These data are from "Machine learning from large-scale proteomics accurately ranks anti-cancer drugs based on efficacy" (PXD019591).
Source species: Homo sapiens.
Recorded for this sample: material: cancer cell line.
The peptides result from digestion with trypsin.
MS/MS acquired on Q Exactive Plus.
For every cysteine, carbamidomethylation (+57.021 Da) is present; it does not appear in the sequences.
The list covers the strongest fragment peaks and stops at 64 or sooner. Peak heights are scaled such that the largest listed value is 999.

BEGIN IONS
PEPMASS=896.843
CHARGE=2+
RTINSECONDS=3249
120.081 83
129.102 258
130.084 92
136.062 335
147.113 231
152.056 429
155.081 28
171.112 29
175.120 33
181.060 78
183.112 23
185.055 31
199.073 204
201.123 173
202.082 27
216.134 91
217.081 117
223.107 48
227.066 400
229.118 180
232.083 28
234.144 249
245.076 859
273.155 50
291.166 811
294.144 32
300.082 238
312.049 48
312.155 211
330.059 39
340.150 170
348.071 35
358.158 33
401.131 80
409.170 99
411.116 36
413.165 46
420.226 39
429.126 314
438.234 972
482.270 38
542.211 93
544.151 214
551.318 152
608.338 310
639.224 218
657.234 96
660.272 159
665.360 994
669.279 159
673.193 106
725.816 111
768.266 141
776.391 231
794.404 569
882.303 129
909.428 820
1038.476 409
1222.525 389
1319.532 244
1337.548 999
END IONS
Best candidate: EDIDS[Phospho]DEDEGGLFGSK (prob. 0.99)
Elemental formula: C70H106N17O36P
Theoretical neutral mass: 1791.6724 Da
Explained intensity: 73%
Bonds covered: 12 of 15
Protein match: U3 small nucleolar ribonucleoprotein protein MPP10 (MPHOSPH10, O00566)
Location: 238-253
Measured neutral mass: 1791.671 Da
Peak labels:
120.081 → imm F
129.102 → y1-H2O
130.084 → y1-NH3
147.113 → y1
171.112 → internal GL
201.123 → internal DI-CO
216.134 → y2-H2O
217.081 → a2
227.066 → b2-H2O
229.118 → internal DI
234.144 → y2
245.076 → b2
273.155 → y3-H2O
291.166 → y3
340.150 → b3-H2O
358.158 → b3
420.226 → y4-H2O
438.234 → y4
542.211 → b5-H3PO4
551.318 → y5
608.338 → y6
657.234 → b6-H3PO4
665.360 → y7
669.279 → y13-H3PO4^2
725.816 → y14-H3PO4^2
776.391 → y8-H2O
794.404 → y8
909.428 → y9
1038.476 → y10
1222.525 → y12-H3PO4
1337.548 → y13-H3PO4